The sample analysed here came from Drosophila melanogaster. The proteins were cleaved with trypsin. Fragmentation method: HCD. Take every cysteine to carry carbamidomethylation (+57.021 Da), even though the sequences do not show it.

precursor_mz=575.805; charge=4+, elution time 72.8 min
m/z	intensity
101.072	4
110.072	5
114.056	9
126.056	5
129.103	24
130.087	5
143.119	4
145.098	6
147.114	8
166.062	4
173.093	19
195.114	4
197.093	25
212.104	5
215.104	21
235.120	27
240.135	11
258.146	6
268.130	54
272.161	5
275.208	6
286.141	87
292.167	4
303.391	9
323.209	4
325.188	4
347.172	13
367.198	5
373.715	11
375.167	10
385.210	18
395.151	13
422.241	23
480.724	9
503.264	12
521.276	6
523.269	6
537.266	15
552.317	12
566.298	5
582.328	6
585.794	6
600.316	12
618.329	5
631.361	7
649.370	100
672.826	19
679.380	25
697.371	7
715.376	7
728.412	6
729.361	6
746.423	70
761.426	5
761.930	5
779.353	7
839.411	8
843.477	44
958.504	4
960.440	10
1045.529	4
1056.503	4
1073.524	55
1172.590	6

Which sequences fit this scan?
[+42.0106]-ATAVPHCPPKQDLPPPGGYKK, 0.99

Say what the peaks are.
| m/z | ion |
|---|---|
| 101.072 | imm(Q) |
| 110.072 | imm(H) |
| 114.056 | b1 |
| 129.103 | y1-H2O |
| 130.087 | y1-NH3 |
| 145.098 | int TA-CO |
| 147.114 | y1 |
| 173.093 | int TA |
| 195.114 | int PP |
| 197.093 | b2-H2O |
| 212.104 | int PGG |
| 215.104 | b2 |
| 235.120 | int PH |
| 258.146 | a3 |
| 268.130 | b3-H2O |
| 272.161 | int TAV |
| 275.208 | y2 |
| 286.141 | b3 |
| 292.167 | int YK |
| 323.209 | int PPK |
| 325.188 | y6++ |
| 367.198 | b4-H2O |
| 373.715 | y7++ |
| 375.167 | int PGGY |
| 385.210 | b4 |
| 395.151 | int PHC |
| 422.241 | y8++ |
| 503.264 | int PGGYK |
| 552.317 | y5 |
| 566.298 | int PPKQD |
| 582.328 | int PKQDL |
| 600.316 | int PPGGYK |
| 649.370 | y6 |
| 672.826 | b12++ |
| 679.380 | int PPKQDL |
| 729.361 | b13++ |
| 746.423 | y7 |
| 761.426 | y14++ |
| 761.930 | y14++ M+1 |
| 779.353 | b7 |
| 843.477 | y8 |
| 958.504 | y17++ |

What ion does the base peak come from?
You are looking at y6 at m/z 649.370, which corresponds to the last 6 residues (PGGYKK), charge 1+.

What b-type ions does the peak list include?
b1, b2, b3, b4, b7, b12 and b13.

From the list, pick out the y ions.
y1, y2, y5, y6, y7, y8, y14 and y17.

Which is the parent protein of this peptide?
NADH dehydrogenase [ubiquinone] 1 alpha subcomplex subunit 13 (ND-B16.6, Q9W402), residues 2 to 22.